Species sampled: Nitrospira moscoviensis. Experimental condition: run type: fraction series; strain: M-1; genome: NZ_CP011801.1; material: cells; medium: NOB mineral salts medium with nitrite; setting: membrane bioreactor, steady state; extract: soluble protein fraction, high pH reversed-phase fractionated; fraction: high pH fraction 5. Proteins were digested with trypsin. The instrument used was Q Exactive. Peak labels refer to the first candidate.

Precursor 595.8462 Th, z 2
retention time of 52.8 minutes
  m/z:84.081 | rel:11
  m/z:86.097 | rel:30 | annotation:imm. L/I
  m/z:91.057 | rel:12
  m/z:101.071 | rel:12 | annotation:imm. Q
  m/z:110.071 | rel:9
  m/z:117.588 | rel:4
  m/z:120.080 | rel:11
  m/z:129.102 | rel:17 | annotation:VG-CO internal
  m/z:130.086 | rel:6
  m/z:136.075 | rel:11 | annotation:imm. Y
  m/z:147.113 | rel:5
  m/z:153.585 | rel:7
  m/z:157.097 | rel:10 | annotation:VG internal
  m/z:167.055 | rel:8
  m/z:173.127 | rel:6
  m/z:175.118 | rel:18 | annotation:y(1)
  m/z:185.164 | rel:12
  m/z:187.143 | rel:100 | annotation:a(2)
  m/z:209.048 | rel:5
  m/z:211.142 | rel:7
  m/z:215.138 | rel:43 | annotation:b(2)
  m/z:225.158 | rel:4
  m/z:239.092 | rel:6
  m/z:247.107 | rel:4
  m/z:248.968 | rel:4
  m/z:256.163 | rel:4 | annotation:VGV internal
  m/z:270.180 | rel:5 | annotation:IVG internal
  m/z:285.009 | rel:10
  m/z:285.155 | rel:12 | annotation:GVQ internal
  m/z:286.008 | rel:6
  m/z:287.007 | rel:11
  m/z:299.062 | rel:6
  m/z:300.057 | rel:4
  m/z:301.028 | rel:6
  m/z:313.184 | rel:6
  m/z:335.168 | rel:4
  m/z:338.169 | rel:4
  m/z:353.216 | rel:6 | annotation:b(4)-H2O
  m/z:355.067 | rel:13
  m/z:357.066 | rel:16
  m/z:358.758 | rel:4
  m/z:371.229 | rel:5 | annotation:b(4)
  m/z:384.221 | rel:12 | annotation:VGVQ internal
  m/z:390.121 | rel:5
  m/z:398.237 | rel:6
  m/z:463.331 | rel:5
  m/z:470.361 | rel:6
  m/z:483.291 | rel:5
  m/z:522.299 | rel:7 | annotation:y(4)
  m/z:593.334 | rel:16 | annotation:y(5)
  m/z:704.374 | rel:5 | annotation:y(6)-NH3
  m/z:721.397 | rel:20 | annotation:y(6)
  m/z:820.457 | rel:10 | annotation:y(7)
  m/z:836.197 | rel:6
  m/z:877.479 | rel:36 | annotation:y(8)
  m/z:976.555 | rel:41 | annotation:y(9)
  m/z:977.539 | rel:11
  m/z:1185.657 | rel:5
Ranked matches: {"TIVGVQAAYLR": 0.99}
Precursor mass error: -3.4 ppm
Matched intensity: 62%
Precursor neutral mass: 1189.678 Da